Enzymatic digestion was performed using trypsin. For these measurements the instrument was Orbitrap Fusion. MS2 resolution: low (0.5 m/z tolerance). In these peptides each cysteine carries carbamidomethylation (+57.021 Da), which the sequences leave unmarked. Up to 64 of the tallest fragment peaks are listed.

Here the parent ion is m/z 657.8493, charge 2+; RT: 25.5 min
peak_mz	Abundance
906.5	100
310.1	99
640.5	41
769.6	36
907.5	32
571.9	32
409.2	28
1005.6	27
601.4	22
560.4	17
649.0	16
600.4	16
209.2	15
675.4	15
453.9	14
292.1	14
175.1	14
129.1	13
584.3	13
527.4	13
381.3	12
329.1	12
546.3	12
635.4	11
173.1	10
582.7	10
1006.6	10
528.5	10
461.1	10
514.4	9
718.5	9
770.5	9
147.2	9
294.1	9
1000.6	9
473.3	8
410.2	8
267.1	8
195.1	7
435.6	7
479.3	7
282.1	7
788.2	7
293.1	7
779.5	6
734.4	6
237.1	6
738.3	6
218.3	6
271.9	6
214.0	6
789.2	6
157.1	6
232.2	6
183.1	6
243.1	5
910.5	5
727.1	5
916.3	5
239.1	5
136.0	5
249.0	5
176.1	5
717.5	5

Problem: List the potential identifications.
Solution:
* DGHVHEIVVRPG	0.99

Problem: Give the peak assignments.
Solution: 906.5 -> y8; 310.1 -> b3; 640.5 -> y6; 769.6 -> y7; 907.5 -> y8 13C; 571.9 -> y10++ or b10++; 409.2 -> b4; 1005.6 -> y9; 649.0 -> precursor-H2O++; 600.4 -> y11++; 675.4 -> b6; 453.9 -> y8++; 292.1 -> b3-H2O; 527.4 -> y5; 381.3 -> a4; 329.1 -> y3; 546.3 -> b5; 173.1 -> b2 or y2; 1006.6 -> y9 13C; 770.5 -> y7 13C; 282.1 -> a3

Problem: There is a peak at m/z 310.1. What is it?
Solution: m/z 310.1 represents b3, namely the first 3 residues (DGH), charge 1+.